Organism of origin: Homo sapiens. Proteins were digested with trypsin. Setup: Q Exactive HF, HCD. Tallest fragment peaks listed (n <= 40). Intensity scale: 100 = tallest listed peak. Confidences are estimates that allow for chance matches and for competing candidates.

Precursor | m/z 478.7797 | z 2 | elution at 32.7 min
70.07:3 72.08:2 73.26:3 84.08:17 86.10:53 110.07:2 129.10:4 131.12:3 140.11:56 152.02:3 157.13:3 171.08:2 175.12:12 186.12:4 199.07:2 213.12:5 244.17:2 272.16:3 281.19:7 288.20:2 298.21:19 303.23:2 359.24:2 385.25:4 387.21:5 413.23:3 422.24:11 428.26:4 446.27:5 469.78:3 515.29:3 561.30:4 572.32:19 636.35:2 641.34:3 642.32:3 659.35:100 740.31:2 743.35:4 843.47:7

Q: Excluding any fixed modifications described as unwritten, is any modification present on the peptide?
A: Yes, the peptide has propionylation on K2.

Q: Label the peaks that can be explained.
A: 70.07 immonium P, 72.08 immonium V, 86.10 immonium L/I, 175.12 y1, 213.12 b4-NH3^2+, 244.17 internal K[Propionyl]S-CO, 272.16 internal K[Propionyl]S, 281.19 b2-NH3, 298.21 b2, 385.25 b3, 413.23 y8-H2O^2+, 422.24 y8^2+, 428.26 y4, 469.78 precursor-H2O^2+, 515.29 y5, 572.32 y6, 641.34 y7-H2O, 642.32 y7-NH3, 659.35 y7, 843.47 y8

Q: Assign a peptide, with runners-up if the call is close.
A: LK[Propionyl]SGSGPVR
Estimated confidence: 90%
Lower-ranked matches: -

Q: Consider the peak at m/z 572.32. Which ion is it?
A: The annotation at m/z 572.32 is y6, which stands for the last 6 residues (GSGPVR), charge 1+.

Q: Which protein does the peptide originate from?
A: Nucleoplasmin-3 (NPM3, O75607), residues 124 to 132.

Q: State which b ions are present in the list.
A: b2 and b3.